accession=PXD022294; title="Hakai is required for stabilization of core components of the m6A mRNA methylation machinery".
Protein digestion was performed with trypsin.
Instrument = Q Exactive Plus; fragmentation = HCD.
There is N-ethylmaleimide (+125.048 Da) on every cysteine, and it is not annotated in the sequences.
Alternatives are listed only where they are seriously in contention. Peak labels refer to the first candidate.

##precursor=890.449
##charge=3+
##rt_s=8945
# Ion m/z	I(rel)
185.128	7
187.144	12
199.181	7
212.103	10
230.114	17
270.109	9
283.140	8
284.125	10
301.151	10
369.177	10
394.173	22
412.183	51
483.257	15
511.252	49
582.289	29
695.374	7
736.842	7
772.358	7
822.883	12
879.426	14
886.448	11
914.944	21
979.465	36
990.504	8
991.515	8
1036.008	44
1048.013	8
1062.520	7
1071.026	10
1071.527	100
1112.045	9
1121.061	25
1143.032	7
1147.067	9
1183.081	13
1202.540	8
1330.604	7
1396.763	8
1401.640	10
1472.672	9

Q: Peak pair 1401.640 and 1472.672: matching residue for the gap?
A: Gap: 71.032 | Match: alanine (A) | Residue mass: 71.037

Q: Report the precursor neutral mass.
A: Taking the proton mass 1.00728 off the m/z and then multiplying by 3 gives 2668.325 Da.

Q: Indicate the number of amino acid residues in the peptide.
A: Residues: 25.

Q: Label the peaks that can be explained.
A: 185.128 is y1 | 886.448 is y7 | 1202.540 is y10 | 1330.604 is y11 | 1401.640 is y12 | 1472.672 is y13 | 736.842 is y13^2 | 772.358 is y14^2 | 822.883 is y15^2 | 879.426 is y16^2 | 914.944 is y17^2 | 979.465 is y18^2 | 1036.008 is y19^2 | 1071.527 is y20^2 | 1121.061 is y21^2 | 301.151 is b3 | 1062.520 is y20-H2O^2 | 1112.045 is y21-H2O^2 | 283.140 is b3-H2O | 284.125 is b3-NH3 | 412.183 is b4-NH3 | 511.252 is b5-NH3 | 582.289 is b6-NH3 | 695.374 is b7-NH3 | 212.103 is internal TQ-H2O | 230.114 is internal TQ

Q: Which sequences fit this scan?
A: QATQVALEALTAAAQDNSSSDEK[Label:13C(6)15N(2)]FR[Label:13C(6)15N(4)] - confident

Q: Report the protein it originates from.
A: T-complex protein 1 subunit beta (CCT2, Q9W392), residues 132 to 156.

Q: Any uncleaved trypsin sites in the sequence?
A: None present.

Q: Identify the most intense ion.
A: At m/z 1071.527 the ion is y20^2, which denotes the last 20 residues (ALEALTAAAQDNSSSDEKFR), charge 2+.